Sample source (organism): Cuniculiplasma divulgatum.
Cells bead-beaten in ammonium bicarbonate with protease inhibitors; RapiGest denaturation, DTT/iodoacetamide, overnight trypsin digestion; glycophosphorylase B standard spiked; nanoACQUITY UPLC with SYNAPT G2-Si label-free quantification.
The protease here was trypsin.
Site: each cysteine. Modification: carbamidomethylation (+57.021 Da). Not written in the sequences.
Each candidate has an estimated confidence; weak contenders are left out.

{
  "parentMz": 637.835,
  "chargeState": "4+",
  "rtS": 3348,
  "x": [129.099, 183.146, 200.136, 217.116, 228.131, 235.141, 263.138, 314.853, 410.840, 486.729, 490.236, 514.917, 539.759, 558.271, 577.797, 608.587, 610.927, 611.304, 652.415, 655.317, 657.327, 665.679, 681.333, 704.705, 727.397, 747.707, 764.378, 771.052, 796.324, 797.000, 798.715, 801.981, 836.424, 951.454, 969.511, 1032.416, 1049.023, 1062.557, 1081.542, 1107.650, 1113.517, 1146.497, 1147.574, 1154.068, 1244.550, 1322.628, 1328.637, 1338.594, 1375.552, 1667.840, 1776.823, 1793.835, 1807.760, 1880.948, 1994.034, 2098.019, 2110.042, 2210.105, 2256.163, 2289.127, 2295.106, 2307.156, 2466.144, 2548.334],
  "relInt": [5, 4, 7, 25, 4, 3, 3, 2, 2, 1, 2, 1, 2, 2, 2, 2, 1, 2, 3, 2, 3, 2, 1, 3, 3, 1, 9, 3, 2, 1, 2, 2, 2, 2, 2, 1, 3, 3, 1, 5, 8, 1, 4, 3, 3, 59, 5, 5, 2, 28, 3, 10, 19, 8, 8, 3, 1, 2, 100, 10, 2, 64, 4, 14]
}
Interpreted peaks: [(1049.023, "y18 2+"), (2210.105, "y19 +I"), (2307.156, "y20 +P"), (1154.068, "y20 2+"), (2289.127, "y20-H2O"), (2548.334, "p")]
ID: IKPISDDERPEKPVFSTSFLDK 60%